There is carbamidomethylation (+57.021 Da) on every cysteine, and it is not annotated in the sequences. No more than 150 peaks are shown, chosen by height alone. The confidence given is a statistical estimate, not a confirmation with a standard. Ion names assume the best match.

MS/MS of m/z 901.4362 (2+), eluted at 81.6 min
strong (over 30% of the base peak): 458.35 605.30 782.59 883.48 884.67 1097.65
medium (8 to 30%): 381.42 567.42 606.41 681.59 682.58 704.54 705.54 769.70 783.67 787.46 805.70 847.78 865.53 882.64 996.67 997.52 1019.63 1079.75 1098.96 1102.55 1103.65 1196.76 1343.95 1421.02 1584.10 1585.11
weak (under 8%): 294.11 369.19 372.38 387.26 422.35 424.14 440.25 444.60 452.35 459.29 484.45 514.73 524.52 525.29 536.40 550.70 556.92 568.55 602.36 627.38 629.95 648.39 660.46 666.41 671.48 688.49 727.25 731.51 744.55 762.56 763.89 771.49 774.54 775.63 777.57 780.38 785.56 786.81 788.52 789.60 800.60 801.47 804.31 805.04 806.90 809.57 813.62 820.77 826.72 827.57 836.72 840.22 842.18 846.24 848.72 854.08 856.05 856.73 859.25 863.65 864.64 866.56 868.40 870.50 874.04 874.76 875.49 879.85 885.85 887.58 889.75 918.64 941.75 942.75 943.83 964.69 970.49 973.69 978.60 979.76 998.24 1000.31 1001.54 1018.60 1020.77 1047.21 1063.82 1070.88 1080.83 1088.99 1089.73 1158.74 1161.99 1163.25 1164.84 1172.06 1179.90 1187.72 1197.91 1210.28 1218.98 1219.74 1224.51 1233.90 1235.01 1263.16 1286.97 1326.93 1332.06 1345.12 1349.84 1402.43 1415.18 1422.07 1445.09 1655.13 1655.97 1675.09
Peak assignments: y3 +YAK 381.42, y4 +A 452.35, y5 +D 567.42, y6 +N 681.59, y7 +T 782.59, y8 +T 883.48, y9 +L 996.67, y10 +T 1097.65, y11 +V 1196.76, y12 +F 1343.95, y8-H2O 865.53, y9-H2O 978.60, y10-H2O 1079.75, b6-NH3 688.49, y5 isotope 568.55, y6 isotope 682.58, y7 isotope 783.67, y8 isotope 884.67, y9 isotope 997.52, y10-H2O isotope 1080.83, y11 isotope 1197.91, y12 isotope 1345.12
Sequence: [+43.0058]-TDQAFVTLTTNDAYAK
Certainty: highly likely, 85%
Other contenders: anything else (less likely, 15%)
Elemental formula: C78H120N20O29
Calculated mass: 1800.8530 Da
Precursor mass error: +2.7 ppm
Cleavages seen: 10 of 15
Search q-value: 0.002
Source protein: Glycogenin-1 (Gyg1, Q9R062)
Location: 2-17
Protein's organism: Mus musculus

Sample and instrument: The biological source of the sample is Mus musculus. The digesting enzyme was trypsin. Fragmentation: CID; instrument: LTQ Orbitrap Elite. Fragment masses are of low resolution, good to about 0.5 m/z.